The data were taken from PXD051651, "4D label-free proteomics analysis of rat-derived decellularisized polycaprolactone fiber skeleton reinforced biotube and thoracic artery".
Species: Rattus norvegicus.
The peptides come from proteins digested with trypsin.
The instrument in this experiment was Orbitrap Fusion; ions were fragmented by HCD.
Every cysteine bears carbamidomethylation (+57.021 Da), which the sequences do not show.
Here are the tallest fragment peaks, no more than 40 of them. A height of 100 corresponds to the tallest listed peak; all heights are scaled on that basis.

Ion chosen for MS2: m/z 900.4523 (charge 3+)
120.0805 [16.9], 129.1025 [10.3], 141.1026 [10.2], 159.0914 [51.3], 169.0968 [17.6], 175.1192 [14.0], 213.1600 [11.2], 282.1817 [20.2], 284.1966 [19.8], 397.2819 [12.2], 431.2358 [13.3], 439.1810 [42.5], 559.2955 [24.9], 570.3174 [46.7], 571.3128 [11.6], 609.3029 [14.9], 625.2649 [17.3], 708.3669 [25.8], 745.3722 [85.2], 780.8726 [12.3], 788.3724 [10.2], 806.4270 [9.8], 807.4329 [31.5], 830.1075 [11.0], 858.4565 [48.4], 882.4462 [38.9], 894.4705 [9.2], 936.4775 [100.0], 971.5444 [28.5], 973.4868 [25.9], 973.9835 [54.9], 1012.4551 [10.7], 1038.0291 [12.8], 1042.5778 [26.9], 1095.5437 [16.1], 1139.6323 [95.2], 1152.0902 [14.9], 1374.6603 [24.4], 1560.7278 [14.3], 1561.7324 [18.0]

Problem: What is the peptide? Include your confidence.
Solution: LTEHQVVEPPEDWPALIWQQQR
Assignment confidence: 0.90

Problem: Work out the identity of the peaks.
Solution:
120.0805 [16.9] n/a, 129.1025 [10.3] n/a, 141.1026 [10.2] internal PA-CO, 159.0914 [51.3] immonium W, 169.0968 [17.6] internal PA, 175.1192 [14.0] y1, 213.1600 [11.2] n/a, 282.1817 [20.2] internal PAL, 284.1966 [19.8] n/a, 397.2819 [12.2] n/a, 431.2358 [13.3] y3, 439.1810 [42.5] internal PPED, 559.2955 [24.9] y4, 570.3174 [46.7] y9(2+), 571.3128 [11.6] n/a, 609.3029 [14.9] b5, 625.2649 [17.3] internal PPEDW, 708.3669 [25.8] b6, 745.3722 [85.2] y5, 780.8726 [12.3] b13(2+), 788.3724 [10.2] n/a, 806.4270 [9.8] n/a, 807.4329 [31.5] b7, 830.1075 [11.0] n/a, 858.4565 [48.4] y6, 882.4462 [38.9] y14(2+), 894.4705 [9.2] n/a, 936.4775 [100.0] b8, 971.5444 [28.5] y7, 973.4868 [25.9] n/a, 973.9835 [54.9] n/a, 1012.4551 [10.7] n/a, 1038.0291 [12.8] n/a, 1042.5778 [26.9] y8, 1095.5437 [16.1] n/a, 1139.6323 [95.2] y9, 1152.0902 [14.9] n/a, 1374.6603 [24.4] b12, 1560.7278 [14.3] b13, 1561.7324 [18.0] b13 M+1

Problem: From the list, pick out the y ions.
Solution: y1, y3, y4, y5, y6, y7, y8, y9 and y14.

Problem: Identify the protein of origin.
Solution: Enhancer of mRNA-decapping protein 4 (Edc4, Q3ZAV8), residues 944 to 965.

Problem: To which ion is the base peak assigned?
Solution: The ion at m/z 936.4775 is b8, corresponding to the first 8 residues (LTEHQVVE), charge 1+.